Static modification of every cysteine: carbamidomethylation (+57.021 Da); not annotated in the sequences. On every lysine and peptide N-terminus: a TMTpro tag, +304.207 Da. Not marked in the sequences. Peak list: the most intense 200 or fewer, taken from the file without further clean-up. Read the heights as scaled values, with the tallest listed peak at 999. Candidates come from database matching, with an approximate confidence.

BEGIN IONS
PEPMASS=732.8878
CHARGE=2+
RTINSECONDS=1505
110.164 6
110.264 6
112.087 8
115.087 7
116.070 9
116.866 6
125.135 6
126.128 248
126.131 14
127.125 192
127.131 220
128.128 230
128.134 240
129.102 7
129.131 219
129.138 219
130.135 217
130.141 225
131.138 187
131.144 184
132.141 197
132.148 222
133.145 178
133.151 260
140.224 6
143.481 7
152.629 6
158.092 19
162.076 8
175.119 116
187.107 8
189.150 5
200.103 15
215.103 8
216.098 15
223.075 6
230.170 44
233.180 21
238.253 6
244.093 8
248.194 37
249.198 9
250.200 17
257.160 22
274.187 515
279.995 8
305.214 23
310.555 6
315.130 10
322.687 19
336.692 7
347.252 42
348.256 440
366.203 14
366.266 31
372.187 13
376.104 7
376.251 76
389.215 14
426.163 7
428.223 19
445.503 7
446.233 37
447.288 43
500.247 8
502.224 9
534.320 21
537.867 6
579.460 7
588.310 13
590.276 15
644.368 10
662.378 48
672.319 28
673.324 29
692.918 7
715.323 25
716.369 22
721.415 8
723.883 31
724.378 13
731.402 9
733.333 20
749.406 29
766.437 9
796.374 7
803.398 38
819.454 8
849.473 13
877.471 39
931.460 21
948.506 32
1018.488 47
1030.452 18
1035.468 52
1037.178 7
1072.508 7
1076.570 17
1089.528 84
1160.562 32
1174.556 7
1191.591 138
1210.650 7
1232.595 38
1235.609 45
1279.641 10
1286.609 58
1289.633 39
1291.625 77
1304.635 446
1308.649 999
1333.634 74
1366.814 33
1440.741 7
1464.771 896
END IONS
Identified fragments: [(112.087, "imm. R-17"), (126.128, "reporter ion"), (126.131, "reporter ion"), (127.125, "reporter ion"), (127.131, "reporter ion"), (128.128, "reporter ion"), (128.134, "reporter ion"), (129.131, "reporter ion"), (129.138, "reporter ion"), (130.135, "reporter ion"), (130.141, "reporter ion"), (131.138, "reporter ion"), (131.144, "reporter ion"), (132.141, "reporter ion"), (132.148, "reporter ion"), (133.145, "reporter ion"), (133.151, "reporter ion"), (158.092, "y1-17"), (175.119, "y1"), (257.160, "y2-17"), (274.187, "y2"), (305.214, "cleaved tag"), (315.130, "int(AQD)"), (348.256, "a1"), (372.187, "y3-17"), (376.251, "b1"), (389.215, "y3"), (447.288, "b2"), (500.247, "y4-17"), (534.320, "b3"), (588.310, "y5"), (644.368, "b4-18"), (662.378, "b4"), (716.369, "y6"), (721.415, "a5"), (723.883, "prec-18^2"), (724.378, "prec-18^2 M+1"), (749.406, "b5"), (803.398, "y7"), (849.473, "a6"), (877.471, "b6"), (931.460, "y8"), (948.506, "b7"), (1018.488, "y9"), (1072.508, "y10-17"), (1076.570, "b8"), (1089.528, "y10"), (1174.556, "b9-17"), (1191.591, "b9"), (1464.771, "prec")]
Ranking:
- AASQSQAQDVR 0.99
Error: -2.9 ppm
Backbone bonds with an ion: 10 of 10
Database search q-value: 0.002
From protein: Isocitrate dehydrogenase [NAD] subunit beta, mitochondrial (Idh3B, Q68FX0)
Organism: Rattus norvegicus
Precursor neutral mass: 1463.761 Da
Cleavage: one end was not made by the enzyme

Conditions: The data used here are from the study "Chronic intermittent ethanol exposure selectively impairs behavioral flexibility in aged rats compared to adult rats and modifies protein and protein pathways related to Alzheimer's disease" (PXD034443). Sample species: Rattus norvegicus. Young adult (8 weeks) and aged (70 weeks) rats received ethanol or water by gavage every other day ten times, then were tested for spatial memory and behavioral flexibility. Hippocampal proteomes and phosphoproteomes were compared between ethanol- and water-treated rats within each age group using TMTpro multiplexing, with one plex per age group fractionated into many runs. Conditions of this sample: material: hippocampus; time: aged (70 weeks old at start); extract: phosphopeptide enrichment; tmt mix: ethanol gavage and water gavage rats; fraction: 5. Cleavage enzyme: trypsin. The instrument in this experiment was Q Exactive HF.